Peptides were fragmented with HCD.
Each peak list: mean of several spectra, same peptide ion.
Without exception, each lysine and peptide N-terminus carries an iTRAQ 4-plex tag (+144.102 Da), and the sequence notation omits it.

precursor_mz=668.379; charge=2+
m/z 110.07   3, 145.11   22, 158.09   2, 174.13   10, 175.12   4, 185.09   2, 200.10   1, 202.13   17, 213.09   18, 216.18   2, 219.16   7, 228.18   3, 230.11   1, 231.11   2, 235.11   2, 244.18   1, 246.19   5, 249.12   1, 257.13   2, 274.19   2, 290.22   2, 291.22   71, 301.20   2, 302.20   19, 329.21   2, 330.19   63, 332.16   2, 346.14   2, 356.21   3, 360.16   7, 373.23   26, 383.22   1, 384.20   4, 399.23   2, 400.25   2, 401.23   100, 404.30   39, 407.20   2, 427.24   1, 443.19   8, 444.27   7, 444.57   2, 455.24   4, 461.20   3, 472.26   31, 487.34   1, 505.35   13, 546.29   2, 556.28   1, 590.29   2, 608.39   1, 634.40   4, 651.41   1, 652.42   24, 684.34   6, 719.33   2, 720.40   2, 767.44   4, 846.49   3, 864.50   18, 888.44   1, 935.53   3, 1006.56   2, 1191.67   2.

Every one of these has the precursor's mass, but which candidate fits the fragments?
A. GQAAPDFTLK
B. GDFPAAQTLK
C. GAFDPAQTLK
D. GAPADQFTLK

Choice A, GQAAPDFTLK.

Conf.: secure
Fragment assignments:
ion	m/z
y1	291.22
y2	404.30
y3	505.35
y4	652.42
y5	767.44
y6	864.50
y7	935.53
b1	202.13
b2	330.19
b3	401.23
b4	472.26
b6	684.34
y1-17	274.19
y3-18	487.34
y4-18	634.40
y6-18	846.49
b3-18	383.22
b3-17	384.20
b4-17	455.24
a1	174.13
a2	302.20
a3	373.23
a4	444.27
int(PD-28)	185.09
int(QA)	200.10
int(PD)	213.09
int(FT-18)	231.11
int(FT)	249.12
int(PDF)	360.16
int(PDFT)	461.20
tag ion	145.11